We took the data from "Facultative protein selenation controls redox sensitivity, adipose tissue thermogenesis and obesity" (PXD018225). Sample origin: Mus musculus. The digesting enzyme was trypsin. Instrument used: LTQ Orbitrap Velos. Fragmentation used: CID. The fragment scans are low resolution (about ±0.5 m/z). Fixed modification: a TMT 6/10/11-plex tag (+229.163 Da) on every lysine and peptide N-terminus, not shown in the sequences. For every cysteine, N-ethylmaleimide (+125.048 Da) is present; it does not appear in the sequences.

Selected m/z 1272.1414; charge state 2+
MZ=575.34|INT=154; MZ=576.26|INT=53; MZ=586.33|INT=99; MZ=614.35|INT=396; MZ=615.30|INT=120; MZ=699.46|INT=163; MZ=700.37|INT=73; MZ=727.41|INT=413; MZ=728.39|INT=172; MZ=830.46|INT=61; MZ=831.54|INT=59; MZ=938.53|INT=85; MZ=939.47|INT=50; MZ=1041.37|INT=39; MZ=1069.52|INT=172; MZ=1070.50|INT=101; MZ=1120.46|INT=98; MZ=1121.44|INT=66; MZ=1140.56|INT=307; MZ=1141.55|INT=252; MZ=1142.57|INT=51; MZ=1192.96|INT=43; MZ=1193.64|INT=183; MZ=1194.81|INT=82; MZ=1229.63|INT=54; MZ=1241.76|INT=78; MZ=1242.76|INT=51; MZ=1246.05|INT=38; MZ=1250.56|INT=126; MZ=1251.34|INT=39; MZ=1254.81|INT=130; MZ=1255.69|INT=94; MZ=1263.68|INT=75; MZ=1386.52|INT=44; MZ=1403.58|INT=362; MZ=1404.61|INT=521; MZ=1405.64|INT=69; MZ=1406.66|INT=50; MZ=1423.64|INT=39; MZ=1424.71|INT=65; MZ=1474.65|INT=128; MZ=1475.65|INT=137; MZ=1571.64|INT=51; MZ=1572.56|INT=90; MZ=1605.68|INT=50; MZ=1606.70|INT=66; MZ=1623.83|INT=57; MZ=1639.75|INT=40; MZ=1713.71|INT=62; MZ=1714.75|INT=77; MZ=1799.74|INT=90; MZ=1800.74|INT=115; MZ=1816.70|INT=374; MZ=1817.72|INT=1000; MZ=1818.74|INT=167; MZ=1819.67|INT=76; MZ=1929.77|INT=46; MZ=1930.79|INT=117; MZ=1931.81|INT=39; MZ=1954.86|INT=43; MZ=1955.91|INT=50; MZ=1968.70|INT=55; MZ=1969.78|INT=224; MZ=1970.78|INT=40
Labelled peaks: 575.34 [y5], 1120.46 [y10], 1403.58 [y13 +PSV], 1474.65 [y14 +A], 1605.68 [y15 +M], 1816.70 [y17 +PN], 1929.77 [y18 +I], 614.35 [b4], 727.41 [b5 +I], 938.53 [b7 +PN], 1069.52 [b8 +M], 1140.56 [b9 +A], 1423.64 [b12 +PSV], 1386.52 [y13-NH3], 1799.74 [y17-NH3], 586.33 [a4], 699.46 [a5], 576.26 [y5 iso1], 615.30 [b4 iso1], 728.39 [b5 iso1], 939.47 [b7 iso1], 1070.50 [b8 iso1], 1121.44 [y10 iso1], 1141.55 [b9 iso1], 1475.65 [y14 iso1], 1800.74 [y17-NH3 iso1]
ID: TGPEIPNMAPSVTNNTDLTDAR
Probability correct: 90%
Other candidates: none close
Elemental formula: C103[13C]4H176N29[15N]O39S
Calculated mass: 2542.2536 Da
Share of listed intensity explained: 49%
Bonds covered: 7 of 21
From protein: Golgin subfamily A member 1 (Golga1, Q9CW79)
Species: Mus musculus
Observed mass: 2542.268 Da
Residues the ladder does not order: T1-E4, P6-N7, P10-V12, T13-D17, L18-R22